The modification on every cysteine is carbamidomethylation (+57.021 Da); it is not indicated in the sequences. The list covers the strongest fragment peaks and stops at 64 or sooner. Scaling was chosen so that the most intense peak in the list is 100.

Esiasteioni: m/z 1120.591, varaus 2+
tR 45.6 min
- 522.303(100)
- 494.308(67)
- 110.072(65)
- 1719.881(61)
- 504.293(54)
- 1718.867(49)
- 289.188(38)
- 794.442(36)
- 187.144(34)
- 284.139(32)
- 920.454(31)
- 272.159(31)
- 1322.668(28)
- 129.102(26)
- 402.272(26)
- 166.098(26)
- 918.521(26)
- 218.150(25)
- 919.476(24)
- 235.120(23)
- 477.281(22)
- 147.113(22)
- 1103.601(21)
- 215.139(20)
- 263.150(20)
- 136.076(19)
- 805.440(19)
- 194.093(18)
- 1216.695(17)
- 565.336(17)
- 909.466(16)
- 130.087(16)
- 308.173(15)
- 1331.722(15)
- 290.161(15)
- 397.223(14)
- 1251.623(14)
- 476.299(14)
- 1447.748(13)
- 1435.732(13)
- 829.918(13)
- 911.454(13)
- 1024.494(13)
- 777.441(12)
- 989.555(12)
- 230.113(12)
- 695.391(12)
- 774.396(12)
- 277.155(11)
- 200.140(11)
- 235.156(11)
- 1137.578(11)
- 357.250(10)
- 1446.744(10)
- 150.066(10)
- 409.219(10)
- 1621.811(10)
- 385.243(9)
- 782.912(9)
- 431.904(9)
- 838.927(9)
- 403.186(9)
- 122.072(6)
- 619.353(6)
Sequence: TLGLHPWIANIDDTQYLAAK [very strong, 99%]
Mods: none
Explained intensity: 84%
Backbone bonds with an ion: 18 of 19
Taxon: Homo sapiens
Ion assignments:
* 110.072 = Imm-H
* 129.102 = y1-H2O
* 130.087 = y1-NH3
* 136.076 = Imm-Y
* 147.113 = y1
* 187.144 = a2
* 200.140 = y2-H2O
* 215.139 = b2
* 218.150 = y2
* 230.113 = TQ internal
* 235.120 = HP internal
* 272.159 = b3
* 277.155 = YL internal
* 284.139 = PW internal
* 289.188 = y3
* 308.173 = GLH internal
* 357.250 = a4
* 385.243 = b4
* 397.223 = PWI internal
* 402.272 = y4
* 494.308 = a5
* 504.293 = b5-H2O
* 522.303 = b5
* 565.336 = y5
* 619.353 = b6
* 695.391 = PWIANI internal
* 774.396 = b14++
* 777.441 = a7
* 794.442 = y7
* 805.440 = b7
* 829.918 = b15-NH3++
* 909.466 = y8
* 911.454 = b16-NH3++
* 918.521 = b8
* 919.476 = y16-H2O++
* 989.555 = b9
* 1024.494 = y9
* 1103.601 = b10
* 1137.578 = y10
* 1216.695 = b11
* 1251.623 = y11
* 1322.668 = y12
* 1331.722 = b12
* 1435.732 = y13
* 1446.744 = b13
* 1447.748 = b13 isotope
* 1621.811 = y14
* 1718.867 = y15
* 1719.881 = y15 isotope

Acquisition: This sample is of Homo sapiens origin. MS/MS fragmentation: HCD.